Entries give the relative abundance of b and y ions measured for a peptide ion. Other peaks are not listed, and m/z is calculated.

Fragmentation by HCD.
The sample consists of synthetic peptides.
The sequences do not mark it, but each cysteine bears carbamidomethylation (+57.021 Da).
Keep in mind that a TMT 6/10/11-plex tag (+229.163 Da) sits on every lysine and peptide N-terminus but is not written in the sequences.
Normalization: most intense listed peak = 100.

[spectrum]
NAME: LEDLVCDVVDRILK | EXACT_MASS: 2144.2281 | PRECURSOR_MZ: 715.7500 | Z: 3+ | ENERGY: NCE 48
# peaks
343.254/29 [b1]
376.276/51 [y1]
379.776/31 [y4(2+)]
472.297/22 [b2]
486.824/2 [y6(2+)]
489.360/37 [y2]
536.358/17 [y7(2+)]
587.324/100 [b3]
602.444/22 [y3]
700.408/47 [b4]
758.545/7 [y4]
779.963/3 [y11(2+)]
799.476/20 [b5]
873.572/2 [y5]
959.507/3 [b6]
1071.709/3 [y7]
1074.534/17 [b7]
1173.602/2 [b8]
1346.766/3 [y9]

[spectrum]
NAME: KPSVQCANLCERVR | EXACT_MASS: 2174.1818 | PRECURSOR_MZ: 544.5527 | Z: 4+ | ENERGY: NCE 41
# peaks
175.119/94 [y1]
215.648/34 [y3(2+)]
274.187/23 [y2]
280.169/7 [y4(2+)]
294.218/56 [b1(2+)]
342.744/3 [b2(2+)]
360.185/4 [y5(2+)]
386.260/52 [b3(2+)]
416.727/11 [y6(2+)]
435.794/82 [b4(2+)]
473.748/6 [y7(2+)]
499.824/97 [b5(2+)]
509.267/10 [y8(2+)]
559.331/6 [y4]
579.839/51 [b6(2+)]
587.428/26 [b1]
589.282/13 [y9(2+)]
615.357/32 [b7(2+)]
634.674/10 [b12(3+)]
653.311/19 [y10(2+)]
667.697/22 [b13(3+)]
672.379/42 [b8(2+)]
702.845/13 [y11(2+)]
719.362/15 [y5]
746.361/23 [y12(2+)]
794.888/100 [y13(2+)]
832.446/7 [y6]
870.581/5 [b4]
873.458/8 [b11(2+)]
946.489/9 [y7]
998.640/5 [b5]
1017.526/5 [y8]
1177.557/6 [y9]
1588.768/4 [y13]

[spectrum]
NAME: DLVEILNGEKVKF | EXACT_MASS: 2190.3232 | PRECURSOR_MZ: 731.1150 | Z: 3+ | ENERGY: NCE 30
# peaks
345.197/96 [b1]
458.281/65 [b2]
490.339/83 [y4(2+)]
523.344/65 [y2]
554.860/30 [y5(2+)]
557.350/65 [b3]
583.371/65 [y6(2+)]
622.413/26 [y3]
640.392/78 [y7(2+)]
686.392/100 [b4]
696.934/74 [y8(2+)]
753.476/65 [y9(2+)]
785.466/87 [b10(2+)]
799.476/74 [b5]
817.998/91 [y10(2+)]
835.000/43 [b11(2+)]
867.532/74 [y11(2+)]
912.560/39 [b6]
924.074/78 [y12(2+)]
1279.777/22 [y7]

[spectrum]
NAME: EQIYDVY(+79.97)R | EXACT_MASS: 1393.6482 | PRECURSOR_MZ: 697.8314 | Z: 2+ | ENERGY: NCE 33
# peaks
175.119/41 [y1]
359.213/34 [b1]
418.149/9 [y2]
487.271/30 [b2]
517.217/100 [y3]
600.355/31 [b3]
632.244/13 [y4]
763.419/15 [b4]
795.307/19 [y5]
878.446/89 [b5]
908.391/12 [y6]
977.514/22 [b6]
1036.450/6 [y7]
1220.544/13 [b7]